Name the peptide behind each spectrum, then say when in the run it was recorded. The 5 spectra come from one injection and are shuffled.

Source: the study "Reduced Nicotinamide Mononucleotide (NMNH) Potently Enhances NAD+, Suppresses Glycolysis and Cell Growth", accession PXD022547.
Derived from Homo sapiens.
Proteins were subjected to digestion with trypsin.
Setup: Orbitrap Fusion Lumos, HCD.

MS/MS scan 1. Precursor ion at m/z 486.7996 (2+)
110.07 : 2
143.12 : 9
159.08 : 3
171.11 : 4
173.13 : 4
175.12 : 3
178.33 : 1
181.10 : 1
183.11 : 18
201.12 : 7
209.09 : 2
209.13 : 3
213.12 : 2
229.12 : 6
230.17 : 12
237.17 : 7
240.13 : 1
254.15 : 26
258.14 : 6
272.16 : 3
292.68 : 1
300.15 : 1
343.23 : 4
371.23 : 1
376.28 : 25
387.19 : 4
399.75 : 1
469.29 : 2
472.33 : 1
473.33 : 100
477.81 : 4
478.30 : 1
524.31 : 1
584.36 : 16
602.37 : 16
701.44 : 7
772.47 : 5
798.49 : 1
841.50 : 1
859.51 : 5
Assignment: ISAVEPK[TMT6plex]
Reliability: 0.99
Other possibilities: -
Fragment annotation: 376.28 [y1], 473.33 [y2], 602.37 [y3], 701.44 [y4], 772.47 [y5], 859.51 [y6], 201.12 [b2], 272.16 [b3], 371.23 [b4], 584.36 [y3-H2O], 841.50 [y6-H2O], 183.11 [b2-H2O], 254.15 [b3-H2O], 173.13 [a2], 343.23 [a4], 143.12 [int. AV-CO], 159.08 [int. SA], 171.11 [int. AV], 229.12 [int. VE], 240.13 [int. SAV-H2O], 258.14 [int. SAV], 300.15 [int. AVE], 387.19 [int. SAVE], 230.17 [whole tag]
RT (min): 26.0

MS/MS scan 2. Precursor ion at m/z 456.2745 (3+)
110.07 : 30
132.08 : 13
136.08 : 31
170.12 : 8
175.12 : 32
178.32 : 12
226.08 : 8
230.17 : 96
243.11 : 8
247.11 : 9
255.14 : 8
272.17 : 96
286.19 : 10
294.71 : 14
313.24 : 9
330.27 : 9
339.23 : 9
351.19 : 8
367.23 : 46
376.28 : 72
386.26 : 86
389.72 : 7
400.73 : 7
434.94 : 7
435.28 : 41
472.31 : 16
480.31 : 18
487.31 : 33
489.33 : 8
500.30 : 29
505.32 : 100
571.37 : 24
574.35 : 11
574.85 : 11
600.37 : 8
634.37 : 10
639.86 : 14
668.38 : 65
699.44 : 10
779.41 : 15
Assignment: VK[TMT6plex]NQYEK[TMT6plex]
Reliability: 0.98
Other possibilities: -
Fragment annotation: 376.28 [y1], 505.32 [y2], 668.38 [y3], 634.37 [y6++], 571.37 [b3], 286.19 [b3++], 699.44 [b4], 487.31 [y2-H2O], 779.41 [y4-NH3], 389.72 [y4-H2O++], 600.37 [int. K[TMT6plex]NQ], 136.08 [Y immonium], 230.17 [whole tag]
RT (min): 20.8

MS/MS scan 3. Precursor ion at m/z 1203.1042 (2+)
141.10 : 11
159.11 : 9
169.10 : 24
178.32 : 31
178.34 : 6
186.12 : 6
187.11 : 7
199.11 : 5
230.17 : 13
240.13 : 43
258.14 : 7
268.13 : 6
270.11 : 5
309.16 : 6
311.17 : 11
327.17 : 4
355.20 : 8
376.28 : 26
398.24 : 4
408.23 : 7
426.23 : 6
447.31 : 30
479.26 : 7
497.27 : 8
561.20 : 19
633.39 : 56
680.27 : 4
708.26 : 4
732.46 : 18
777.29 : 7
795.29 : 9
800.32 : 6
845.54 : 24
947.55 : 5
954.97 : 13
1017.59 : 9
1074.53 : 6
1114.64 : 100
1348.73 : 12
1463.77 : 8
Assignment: SVAPAAPTSC[Carbamidomethyl]DFSPGDLVWAK[TMT6plex]
Reliability: 0.99
Other possibilities: -
Fragment annotation: 376.28 [y1], 447.31 [y2], 633.39 [y3], 732.46 [y4], 845.54 [y5], 1017.59 [y7], 1114.64 [y8], 1463.77 [y11], 954.97 [y15++], 1074.53 [y18++], 187.11 [b2], 258.14 [b3], 355.20 [b4], 426.23 [b5], 497.27 [b6], 169.10 [b2-H2O], 240.13 [b3-H2O], 408.23 [b5-H2O], 479.26 [b6-H2O], 159.11 [a2], 199.11 [int. PT], 270.11 [int. PGD], 311.17 [int. APAA], 561.20 [int. PTSC[Carbamidomethyl]D], 708.26 [int. PTSC[Carbamidomethyl]DF], 230.17 [whole tag]
RT (min): 80.0

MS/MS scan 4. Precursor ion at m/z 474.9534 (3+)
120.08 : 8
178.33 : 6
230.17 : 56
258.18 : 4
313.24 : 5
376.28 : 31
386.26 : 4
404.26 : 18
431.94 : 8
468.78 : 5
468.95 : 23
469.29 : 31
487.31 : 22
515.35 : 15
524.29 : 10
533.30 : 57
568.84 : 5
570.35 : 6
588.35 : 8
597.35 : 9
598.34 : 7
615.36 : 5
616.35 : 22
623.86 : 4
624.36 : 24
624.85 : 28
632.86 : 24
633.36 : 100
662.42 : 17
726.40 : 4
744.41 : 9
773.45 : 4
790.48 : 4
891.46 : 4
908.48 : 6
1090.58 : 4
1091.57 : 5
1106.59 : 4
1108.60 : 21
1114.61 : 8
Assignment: EK[TMT6plex]EQFRK[TMT6plex]
Reliability: 0.99
Other possibilities: -
Fragment annotation: 376.28 [y1], 404.26 [y4++], 468.78 [y5++], 431.94 [y6+++], 487.31 [b2], 616.35 [b3], 744.41 [b4], 524.29 [b6++], 515.35 [y2-NH3], 258.18 [y2-NH3++], 662.42 [y3-NH3], 790.48 [y4-NH3], 598.34 [b3-H2O], 726.40 [b4-H2O], 588.35 [a3], 468.95 [precursor-H2O+++], 120.08 [F immonium], 230.17 [whole tag], 469.29 [precursor-H2O+++ isotope]
RT (min): 21.7

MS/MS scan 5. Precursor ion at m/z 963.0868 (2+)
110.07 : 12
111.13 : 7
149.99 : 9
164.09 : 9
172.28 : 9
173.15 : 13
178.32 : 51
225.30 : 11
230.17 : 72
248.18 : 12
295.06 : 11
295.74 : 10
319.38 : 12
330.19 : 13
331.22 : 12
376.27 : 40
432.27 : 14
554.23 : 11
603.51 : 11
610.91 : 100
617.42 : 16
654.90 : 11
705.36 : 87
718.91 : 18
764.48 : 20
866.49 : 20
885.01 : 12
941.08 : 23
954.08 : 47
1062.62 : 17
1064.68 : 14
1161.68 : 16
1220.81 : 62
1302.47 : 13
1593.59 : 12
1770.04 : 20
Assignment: [TMT6plex]-TTTGN[Deamidated]K[TMT6plex]VFGALK[TMT6plex]
Reliability: 0.99
Other possibilities: -
Fragment annotation: 376.27 [y1], 617.42 [y4], 764.48 [y5], 1220.81 [y7], 610.91 [y7++], 331.22 [b1], 432.27 [b2], 705.36 [b5], 1062.62 [b6], 1161.68 [b7], 718.91 [b10++], 954.08 [precursor-H2O++], 230.17 [whole tag]
RT (min): 54.5